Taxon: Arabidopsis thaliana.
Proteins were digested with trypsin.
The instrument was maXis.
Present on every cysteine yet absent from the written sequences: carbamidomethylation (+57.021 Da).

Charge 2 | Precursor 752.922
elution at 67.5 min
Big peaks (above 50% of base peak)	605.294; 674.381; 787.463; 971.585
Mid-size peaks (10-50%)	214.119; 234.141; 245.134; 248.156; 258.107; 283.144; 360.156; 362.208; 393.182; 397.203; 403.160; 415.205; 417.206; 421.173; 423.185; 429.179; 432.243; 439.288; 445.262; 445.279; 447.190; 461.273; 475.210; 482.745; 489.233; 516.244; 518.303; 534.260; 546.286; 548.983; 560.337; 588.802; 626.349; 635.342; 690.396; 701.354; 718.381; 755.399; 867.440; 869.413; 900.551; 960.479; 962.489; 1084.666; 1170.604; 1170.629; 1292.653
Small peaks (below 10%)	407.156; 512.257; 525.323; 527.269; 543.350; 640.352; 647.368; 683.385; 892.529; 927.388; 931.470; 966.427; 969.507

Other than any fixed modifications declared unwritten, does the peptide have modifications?
No.

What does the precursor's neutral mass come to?
A neutral mass of 1503.829 Da follows from (m/z − 1.00728) × 2.

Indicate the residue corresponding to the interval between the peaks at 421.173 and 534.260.
Gap of 113.087 observed, consistent with residue mass 113.084 for leucine or isoleucine (L/I).

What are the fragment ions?
y9 (971.59), y7 (787.46), y6 (674.38), b6 (605.29), y10 (1084.67), y8 (900.55), b3 (258.11), b4 (421.17), y5 (560.34), b5 (534.26), b7 (718.38), y4 (461.27), y2 (248.16), y3 (362.21), b4-H2O (403.16), int NV (214.12), b5-H2O (516.24)

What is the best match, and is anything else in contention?
DAAYLALLNVVNTK
Confidence: near certain, 99%

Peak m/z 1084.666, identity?
m/z 1084.666 corresponds to y10, i.e. the last 10 residues (LALLNVVNTK), charge 1+.

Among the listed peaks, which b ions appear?
b3, b4, b5, b6 and b7.